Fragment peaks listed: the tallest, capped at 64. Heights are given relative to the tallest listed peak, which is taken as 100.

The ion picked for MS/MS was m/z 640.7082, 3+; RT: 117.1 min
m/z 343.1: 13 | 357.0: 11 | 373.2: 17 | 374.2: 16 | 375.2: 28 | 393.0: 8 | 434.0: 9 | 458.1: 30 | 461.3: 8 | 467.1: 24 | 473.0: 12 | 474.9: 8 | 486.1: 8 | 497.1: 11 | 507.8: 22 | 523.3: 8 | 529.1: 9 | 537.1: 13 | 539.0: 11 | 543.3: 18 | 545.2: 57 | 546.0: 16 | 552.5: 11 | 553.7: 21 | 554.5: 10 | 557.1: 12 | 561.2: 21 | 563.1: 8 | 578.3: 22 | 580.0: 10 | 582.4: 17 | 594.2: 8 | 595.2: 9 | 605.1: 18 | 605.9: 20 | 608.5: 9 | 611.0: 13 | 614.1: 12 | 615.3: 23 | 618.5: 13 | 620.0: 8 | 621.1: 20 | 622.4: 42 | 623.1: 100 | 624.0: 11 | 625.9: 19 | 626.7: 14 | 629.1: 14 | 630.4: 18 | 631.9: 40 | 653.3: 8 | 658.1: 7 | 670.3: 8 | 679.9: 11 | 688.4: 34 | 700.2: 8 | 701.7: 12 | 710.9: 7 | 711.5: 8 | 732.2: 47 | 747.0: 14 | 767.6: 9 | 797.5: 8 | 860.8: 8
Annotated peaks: 343.1 = y3; 458.1 = y4; 545.2 = y5; 625.9 = y12^2+; 860.8 = y17^2+; 486.1 = b5; 670.3 = b7; 631.9 = b13^2+; 688.4 = b14^2+; 732.2 = b15^2+; 623.1 = b13-18^2+; 546.0 = y5 13C
Candidate: VTDLGAIPLLVGLLSDPAR
Certainty: 90%
Close rivals: none
Modifications: none | Share of listed intensity explained: 35% | Backbone bonds with an ion: 7 of 18 | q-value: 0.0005 | Residues whose order the peaks leave open: V1-T2, D3-G5, A6-I7, P8-L13, P17-R19

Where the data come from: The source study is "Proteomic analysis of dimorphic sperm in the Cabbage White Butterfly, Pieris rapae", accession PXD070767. This one is from Pieris rapae rapae. Recorded for this sample: health: wild-caught adult male. enzyme=trypsin. The instrument in this experiment was Orbitrap Fusion Lumos; ions were fragmented by CID. MS2 resolution: low (0.5 m/z tolerance).